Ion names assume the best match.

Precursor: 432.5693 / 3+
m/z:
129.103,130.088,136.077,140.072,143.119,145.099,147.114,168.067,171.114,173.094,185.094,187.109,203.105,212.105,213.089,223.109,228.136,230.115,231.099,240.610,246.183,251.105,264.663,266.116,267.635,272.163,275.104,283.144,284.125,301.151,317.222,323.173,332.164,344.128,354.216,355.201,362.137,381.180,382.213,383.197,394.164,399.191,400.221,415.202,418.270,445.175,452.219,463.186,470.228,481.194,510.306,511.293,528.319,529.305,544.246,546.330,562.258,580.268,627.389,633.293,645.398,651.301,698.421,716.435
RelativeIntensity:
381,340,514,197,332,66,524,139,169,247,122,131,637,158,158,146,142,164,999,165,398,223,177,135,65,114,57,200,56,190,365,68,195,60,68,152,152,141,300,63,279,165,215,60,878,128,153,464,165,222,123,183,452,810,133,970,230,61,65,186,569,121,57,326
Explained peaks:
147.11  y_1 +K
246.18  y_2 +V
317.22  y_3 +A
418.27  y_4 +T
546.33  y_5 +Q
645.40  y_6 +V
716.44  y_7 +A
231.10  b_2 +TE
394.16  b_3 +Y
481.19  b_4 +S
580.27  b_5 +V
651.30  b_6 +A
129.10  y_1-H2O
130.09  y_1-NH3
528.32  y_5-H2O
529.31  y_5-NH3
264.66  y_5-H2O^2
627.39  y_6-H2O
698.42  y_7-H2O
213.09  b_2-H2O
463.19  b_4-H2O
562.26  b_5-H2O
633.29  b_6-H2O
203.11  a_2
143.12  int VA-CO
145.10  int TA-CO
171.11  int VA
173.09  int TA
187.11  int SV
212.11  int QT-H2O
223.11  int YS-CO
228.14  int VQ
230.12  int QT
251.11  int YS
272.16  int TAV
283.14  int QTA-H2O
301.15  int QTA
400.22  int AVQT
136.08  imm Y
Best hit: TEYSVAVQTAVK
Reliability: 0.99
Modifications: none
Formula: C57H94N14O20
Monoisotopic mass: 1294.6769 Da
Precursor mass error: +7.1 ppm
Bond coverage: 10 of 11
Precursor neutral mass: 1294.686 Da
Order taken from the database: T1-E2

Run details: The sample analysed here came from Homo sapiens. enzyme=trypsin. Fragmentation type: HCD.